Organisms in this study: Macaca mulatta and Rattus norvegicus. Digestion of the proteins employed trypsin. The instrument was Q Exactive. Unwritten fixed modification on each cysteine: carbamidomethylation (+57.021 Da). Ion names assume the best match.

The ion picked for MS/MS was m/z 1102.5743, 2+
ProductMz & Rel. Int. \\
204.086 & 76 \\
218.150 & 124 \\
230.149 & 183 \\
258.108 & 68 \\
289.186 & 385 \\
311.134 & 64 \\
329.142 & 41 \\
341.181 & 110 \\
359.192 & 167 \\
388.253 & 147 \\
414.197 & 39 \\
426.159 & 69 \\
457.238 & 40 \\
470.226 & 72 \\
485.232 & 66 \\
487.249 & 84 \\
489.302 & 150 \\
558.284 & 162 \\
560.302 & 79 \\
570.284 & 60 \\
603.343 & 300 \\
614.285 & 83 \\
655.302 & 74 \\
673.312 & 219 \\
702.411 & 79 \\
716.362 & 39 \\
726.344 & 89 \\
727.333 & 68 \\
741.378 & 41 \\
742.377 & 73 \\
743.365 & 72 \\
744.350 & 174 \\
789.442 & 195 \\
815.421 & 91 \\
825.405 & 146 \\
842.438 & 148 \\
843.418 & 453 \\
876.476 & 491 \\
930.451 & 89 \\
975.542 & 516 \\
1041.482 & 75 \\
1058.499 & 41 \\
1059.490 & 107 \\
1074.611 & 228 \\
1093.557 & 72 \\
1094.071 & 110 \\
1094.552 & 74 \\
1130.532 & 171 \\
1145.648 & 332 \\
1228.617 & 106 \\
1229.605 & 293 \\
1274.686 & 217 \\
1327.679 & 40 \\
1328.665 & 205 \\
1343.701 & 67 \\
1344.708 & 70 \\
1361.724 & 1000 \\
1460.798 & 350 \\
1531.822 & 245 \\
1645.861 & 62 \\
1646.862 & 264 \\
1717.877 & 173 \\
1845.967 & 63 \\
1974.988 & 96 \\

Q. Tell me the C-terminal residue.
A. Residue: lysine (K).

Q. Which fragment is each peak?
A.
  218.150 y2
  230.149 b2
  258.108 int. EQ
  289.186 y3
  311.134 int. EQA-H2O
  329.142 int. EQA
  341.181 b3-H2O
  359.192 b3
  388.253 y4
  457.238 int. KEQA
  470.226 b4-NH3
  487.249 b4
  489.302 y5
  558.284 b5
  603.343 y6
  655.302 b6-H2O
  673.312 b6
  702.411 y7
  726.344 b7-H2O
  744.350 b7
  789.442 y8
  815.421 y17-NH3 2+
  825.405 b8-H2O
  843.418 b8
  876.476 y9
  930.451 b9
  975.542 y10
  1041.482 b10-H2O
  1059.490 b10
  1074.611 y11
  1093.557 parent-H2O 2+
  1130.532 b11
  1145.648 y12
  1229.605 b12
  1274.686 y13
  1328.665 b13
  1343.701 y14-H2O
  1344.708 y14-H2O isotope
  1361.724 y14
  1460.798 y15
  1531.822 y16
  1646.862 y17
  1717.877 y18
  1974.988 y20

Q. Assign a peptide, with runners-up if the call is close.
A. TKEQAN(deam)AVSEAVVSSVNTVAAK
Conf.: 0.99